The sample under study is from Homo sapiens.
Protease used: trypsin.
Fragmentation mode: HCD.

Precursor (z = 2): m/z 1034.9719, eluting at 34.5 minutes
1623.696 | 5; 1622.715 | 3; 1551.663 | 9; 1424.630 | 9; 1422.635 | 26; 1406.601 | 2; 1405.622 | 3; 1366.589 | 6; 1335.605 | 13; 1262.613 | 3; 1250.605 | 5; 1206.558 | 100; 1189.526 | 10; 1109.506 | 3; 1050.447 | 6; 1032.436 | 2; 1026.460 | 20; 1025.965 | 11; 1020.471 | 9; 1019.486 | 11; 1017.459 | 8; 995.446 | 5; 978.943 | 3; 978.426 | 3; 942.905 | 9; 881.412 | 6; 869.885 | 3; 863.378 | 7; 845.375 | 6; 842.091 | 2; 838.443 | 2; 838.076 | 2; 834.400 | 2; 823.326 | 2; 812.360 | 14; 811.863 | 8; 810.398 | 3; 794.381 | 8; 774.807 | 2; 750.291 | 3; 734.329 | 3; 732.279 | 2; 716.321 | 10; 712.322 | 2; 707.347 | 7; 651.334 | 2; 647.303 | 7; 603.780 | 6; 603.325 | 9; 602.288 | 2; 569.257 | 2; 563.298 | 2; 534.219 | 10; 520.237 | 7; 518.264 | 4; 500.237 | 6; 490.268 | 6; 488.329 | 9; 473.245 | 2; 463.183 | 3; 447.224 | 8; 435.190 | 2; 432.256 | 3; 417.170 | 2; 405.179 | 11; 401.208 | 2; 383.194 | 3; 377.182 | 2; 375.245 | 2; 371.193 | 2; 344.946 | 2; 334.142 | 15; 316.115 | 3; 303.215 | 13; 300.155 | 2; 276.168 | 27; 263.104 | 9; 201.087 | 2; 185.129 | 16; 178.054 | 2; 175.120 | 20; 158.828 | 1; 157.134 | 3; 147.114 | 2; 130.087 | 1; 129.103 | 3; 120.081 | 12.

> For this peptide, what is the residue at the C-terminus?
Arginine [R].

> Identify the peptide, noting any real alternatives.
IAFDAESEPNNSSGSMEKR (prob. 99%)

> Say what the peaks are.
y11 (1206.558); y13 (1422.635); precursor-17(2+) (1026.460); y1 (175.120); b2 (185.129); internal-AFD (334.142); y15(2+) M+1 (812.360); y12 (1335.605); y2 (303.215); Imm-F (120.081); precursor-18(2+) (1025.965); internal-AFDA (405.179); b7-18 (716.321); y11-17 (1189.526); y17(2+) (942.905); y14 (1551.663); internal-FD (263.104); y7 (794.381); b4 (447.224); y15(2+) (811.863); b8 (863.378); y6 (707.347); b6 (647.303); y8 (881.412); y11(2+) (603.780); a5 (490.268); b8-18 (845.375); y9 (995.446); b5 (518.264); internal-FDAE (463.183); y18(2+) (978.426); y15 (1622.715); b7 (734.329); a2 (157.134); y13-17 (1405.622); internal-DAE (316.115); y10 (1109.506); y3 (432.256); y4 (563.298); internal-AE (201.087)

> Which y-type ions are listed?
y1, y2, y3, y4, y6, y7, y8, y9, y10, y11, y12, y13, y14, y15, y17 and y18.